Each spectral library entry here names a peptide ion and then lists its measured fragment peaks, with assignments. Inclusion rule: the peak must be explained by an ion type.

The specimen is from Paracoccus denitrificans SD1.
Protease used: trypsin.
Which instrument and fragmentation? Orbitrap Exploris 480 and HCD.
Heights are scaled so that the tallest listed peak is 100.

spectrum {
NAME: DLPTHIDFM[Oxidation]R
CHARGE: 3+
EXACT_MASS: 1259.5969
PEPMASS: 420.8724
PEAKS
> [88.040:1.8] [a1]
> [110.072:20.2] [Imm-H]
> [120.081:2.2] [Imm-F]
> [171.113:5.6] [internal PT-28]
> [175.119:3.3] [y1]
> [199.108:4.0] [internal PT]
> [201.123:100.0] [a2]
> [223.155:3.2] [internal HI-28]
> [229.118:8.5] [b2]
> [239.114:5.9] [internal TH]
> [251.150:3.2] [internal HI]
> [282.641:2.4] [b5(2+)]
> [318.157:3.0] [internal PTH-18]
> [336.167:5.2] [internal PTH]
> [344.836:7.1] [y8(3+)]
> [352.196:1.4] [internal THI]
> [385.701:16.2] [y6-64(2+)]
> [405.224:5.0] [y3-64]
> [417.700:24.7] [y6(2+)]
> [436.224:5.4] [y7-64(2+)]
> [459.217:1.7] [y7-18(2+)]
> [468.225:10.2] [y7(2+)]
> [484.752:10.8] [y8-64(2+)]
> [507.745:1.2] [y8-18(2+)]
> [516.750:15.9] [y8(2+)]
> [520.252:7.9] [y4-64]
> [564.281:1.8] [b5]
> [584.250:9.0] [y4]
> [633.335:10.4] [y5-64]
> [697.334:12.6] [y5]
> [770.394:5.4] [y6-64]
> [834.394:4.7] [y6]
> [871.445:3.4] [y7-64]
> [935.438:2.2] [y7]
}
Assignment confidence: 99%

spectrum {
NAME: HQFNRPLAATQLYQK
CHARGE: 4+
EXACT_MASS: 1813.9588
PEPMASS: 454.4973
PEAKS
> [129.102:29.2] [y1-18]
> [130.086:15.2] [y1-17]
> [136.076:73.3] [Imm-Y]
> [147.113:30.0] [y1]
> [249.098:14.3] [b2-17]
> [257.162:20.4] [y2-18]
> [258.145:41.9] [y2-17]
> [266.125:37.8] [b2]
> [275.171:25.8] [y2]
> [342.172:9.8] [b5(2+)]
> [405.215:11.3] [internal QLY]
> [438.235:61.1] [y3]
> [447.240:52.0] [b7(2+)]
> [482.759:100.0] [b8(2+)]
> [518.277:79.6] [b9(2+)]
> [551.318:54.4] [y4]
> [559.795:61.5] [b10-18(2+)]
> [568.804:40.9] [b10(2+)]
> [623.825:14.6] [b11-18(2+)]
> [632.828:16.0] [b11(2+)]
> [662.352:38.2] [y5-17]
> [679.375:12.2] [y5]
}
Assignment confidence: 99%